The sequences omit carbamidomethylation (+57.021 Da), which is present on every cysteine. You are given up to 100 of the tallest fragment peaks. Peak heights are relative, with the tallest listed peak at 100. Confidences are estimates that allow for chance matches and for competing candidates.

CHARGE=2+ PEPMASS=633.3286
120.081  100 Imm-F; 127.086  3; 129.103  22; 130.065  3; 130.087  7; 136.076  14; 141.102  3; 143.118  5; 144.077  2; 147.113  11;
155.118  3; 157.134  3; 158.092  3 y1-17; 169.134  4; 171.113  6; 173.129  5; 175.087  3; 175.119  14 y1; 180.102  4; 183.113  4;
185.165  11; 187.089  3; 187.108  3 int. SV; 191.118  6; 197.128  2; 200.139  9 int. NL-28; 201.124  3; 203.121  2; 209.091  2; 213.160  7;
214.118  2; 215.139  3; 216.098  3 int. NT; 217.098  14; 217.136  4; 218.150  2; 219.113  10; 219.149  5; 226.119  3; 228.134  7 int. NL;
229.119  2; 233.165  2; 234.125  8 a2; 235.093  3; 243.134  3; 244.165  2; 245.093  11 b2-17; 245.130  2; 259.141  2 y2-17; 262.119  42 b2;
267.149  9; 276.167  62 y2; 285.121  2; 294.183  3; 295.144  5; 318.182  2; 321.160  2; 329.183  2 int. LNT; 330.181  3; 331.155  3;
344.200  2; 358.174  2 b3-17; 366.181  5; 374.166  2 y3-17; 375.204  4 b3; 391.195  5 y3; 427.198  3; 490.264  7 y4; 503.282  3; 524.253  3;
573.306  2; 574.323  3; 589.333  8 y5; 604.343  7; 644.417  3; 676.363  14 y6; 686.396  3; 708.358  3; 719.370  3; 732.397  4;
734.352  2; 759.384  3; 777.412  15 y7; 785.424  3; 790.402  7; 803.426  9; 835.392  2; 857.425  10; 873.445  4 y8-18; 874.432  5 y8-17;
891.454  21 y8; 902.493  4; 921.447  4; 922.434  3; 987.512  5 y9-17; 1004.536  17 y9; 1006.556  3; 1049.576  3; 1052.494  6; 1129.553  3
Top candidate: FNLNTSVVDTR (99%)
Modified residues: none
Formula: C54H88N16O19
Mass error: +1.2 ppm
Backbone bonds with an ion: 9 of 10
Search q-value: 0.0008
Neutral mass: 1264.643 Da
Residues the ladder does not order: F1-N2

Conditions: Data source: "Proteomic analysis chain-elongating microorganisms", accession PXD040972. The sample: organism: Clostridium kluyveri-dominated enrichment culture; material: cell pellet; medium: mineral medium. The sample was digested using trypsin. Fragmentation was carried out by HCD, with Q Exactive as the instrument.